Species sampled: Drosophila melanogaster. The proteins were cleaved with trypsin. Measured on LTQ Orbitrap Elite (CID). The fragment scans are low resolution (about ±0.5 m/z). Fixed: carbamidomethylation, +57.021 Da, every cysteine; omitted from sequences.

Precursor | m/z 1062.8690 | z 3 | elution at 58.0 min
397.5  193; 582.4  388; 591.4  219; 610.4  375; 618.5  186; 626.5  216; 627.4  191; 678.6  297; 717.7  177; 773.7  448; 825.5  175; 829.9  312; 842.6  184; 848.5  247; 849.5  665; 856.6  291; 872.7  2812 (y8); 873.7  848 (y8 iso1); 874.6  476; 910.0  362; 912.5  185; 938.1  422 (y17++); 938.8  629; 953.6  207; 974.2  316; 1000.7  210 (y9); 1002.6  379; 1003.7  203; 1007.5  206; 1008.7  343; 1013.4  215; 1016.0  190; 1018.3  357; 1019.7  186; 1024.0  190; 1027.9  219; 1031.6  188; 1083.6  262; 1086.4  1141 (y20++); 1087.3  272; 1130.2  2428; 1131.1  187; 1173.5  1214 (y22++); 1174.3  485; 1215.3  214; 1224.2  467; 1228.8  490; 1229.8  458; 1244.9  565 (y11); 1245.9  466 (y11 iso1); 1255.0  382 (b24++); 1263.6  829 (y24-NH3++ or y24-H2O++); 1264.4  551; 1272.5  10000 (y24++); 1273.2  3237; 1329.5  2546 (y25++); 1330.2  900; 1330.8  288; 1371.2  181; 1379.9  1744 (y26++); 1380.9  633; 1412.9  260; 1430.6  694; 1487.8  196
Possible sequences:
#1 VNNTTNPTSSAPQGCLGNEPFKPPPPLPVR [almost certain]
PTMs: only the fixed ones
Elemental formula: C139H220N40O44S
Calculated mass: 3185.5928 Da
Intensity explained: 52%
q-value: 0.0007
From protein: Protein timeless (tim, P49021)
Location: 410-439
Neutral mass: 3185.585 Da